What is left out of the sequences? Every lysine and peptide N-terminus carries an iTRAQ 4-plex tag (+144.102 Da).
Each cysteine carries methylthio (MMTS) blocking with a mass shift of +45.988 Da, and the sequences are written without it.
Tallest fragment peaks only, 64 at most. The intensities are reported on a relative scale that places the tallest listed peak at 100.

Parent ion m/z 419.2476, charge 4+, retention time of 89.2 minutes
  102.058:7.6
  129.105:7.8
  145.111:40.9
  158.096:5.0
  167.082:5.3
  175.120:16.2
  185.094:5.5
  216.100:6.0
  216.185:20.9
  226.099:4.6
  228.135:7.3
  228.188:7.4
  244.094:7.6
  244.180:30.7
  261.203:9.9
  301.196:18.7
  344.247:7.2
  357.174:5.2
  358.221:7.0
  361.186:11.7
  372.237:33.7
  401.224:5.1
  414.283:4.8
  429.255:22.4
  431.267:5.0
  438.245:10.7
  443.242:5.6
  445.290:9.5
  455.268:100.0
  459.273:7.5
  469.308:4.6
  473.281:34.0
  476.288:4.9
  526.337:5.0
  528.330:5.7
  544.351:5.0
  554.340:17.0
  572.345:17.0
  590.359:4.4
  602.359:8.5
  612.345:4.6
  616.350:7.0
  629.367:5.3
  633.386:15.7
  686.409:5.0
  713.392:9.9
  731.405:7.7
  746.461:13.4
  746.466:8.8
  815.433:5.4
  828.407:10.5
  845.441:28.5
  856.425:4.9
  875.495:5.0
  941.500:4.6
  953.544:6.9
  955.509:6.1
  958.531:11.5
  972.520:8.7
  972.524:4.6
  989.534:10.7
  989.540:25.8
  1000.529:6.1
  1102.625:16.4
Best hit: VQTVINELKGER
Match probability: 99%
Also possible: -
Formula: C67[13C]6H128N20[15N]2O22
Calculated monoisotopic mass: 1672.9716 Da
Precursor mass error: -6.1 ppm
Taxon: Acidithiobacillus ferrooxidans
What each peak is: b(3)-H2O at 455.268, intact tag at 145.111, b(3) at 473.281, b(2) at 372.237, b(1) at 244.180, y(7) at 989.540, y(6)-H2O^2 at 429.255, a(1) at 216.185, b(4) at 572.345, b(4)-H2O at 554.340, y(8) at 1102.625, y(1) at 175.120, y(4) at 633.386, y(3) at 361.186, a(3) at 445.290, y(5) at 746.466, internal-NE at 244.094, internal-KGE at 459.273, internal-IN at 228.135, a(2) at 344.247, y(4)-NH3 at 616.350, internal-NE-CO at 216.100, y(6) at 875.495, y(7)-NH3 at 972.524

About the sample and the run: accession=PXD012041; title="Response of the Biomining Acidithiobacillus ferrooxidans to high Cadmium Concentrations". The sample was sourced from Acidithiobacillus ferrooxidans ATCC 53993. Sample conditions: strain: ATCC 53993; material: cells; itraq mix: control (114), adapted to 100 mM CdSO4 (115), 60 min shock in 75 mM CdSO4 (116). Enzyme used for proteolysis: trypsin. Spectrometer: TripleTOF 5600.